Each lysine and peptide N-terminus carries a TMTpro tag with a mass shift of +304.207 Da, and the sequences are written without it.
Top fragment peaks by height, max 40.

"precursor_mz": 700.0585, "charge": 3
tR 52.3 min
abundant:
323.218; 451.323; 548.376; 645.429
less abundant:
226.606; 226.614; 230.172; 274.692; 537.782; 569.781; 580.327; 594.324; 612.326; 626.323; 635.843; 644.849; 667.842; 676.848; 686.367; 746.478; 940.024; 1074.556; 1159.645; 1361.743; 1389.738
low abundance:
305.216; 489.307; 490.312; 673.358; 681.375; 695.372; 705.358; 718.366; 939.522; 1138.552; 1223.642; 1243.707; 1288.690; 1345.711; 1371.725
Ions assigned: {"451.323": "y1 +K", "548.376": "y2 +P", "274.692": "y2++", "645.429": "y3 +P", "323.218": "y3++", "746.478": "y4 +T", "1138.552": "b7", "569.781": "b7++", "626.323": "b8++ +I", "676.848": "b9++ +T", "1074.556": "b7-CH4SO", "1288.690": "b9-CH4SO", "667.842": "b9-H2O++", "1389.738": "b10-CH4SO", "718.366": "b10-H2O++", "305.216": "tag ion"}
Potential peptides:
* RQEM(ox)ESGITTPPK 0.99
Formula: C77[13C]14H154N20[15N]4O29S; Error: +7.2 ppm; Bonds covered: 6 of 12; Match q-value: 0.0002; Protein's organism: Mus musculus

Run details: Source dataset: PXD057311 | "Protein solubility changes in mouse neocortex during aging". The sample comes from Mus musculus. Experimental condition: run type: fraction series; material: neocortex; fraction: basic pH fraction 64. Cleavage enzyme: trypsin. Peptides were fragmented with HCD and the spectra were recorded on Orbitrap Exploris 480.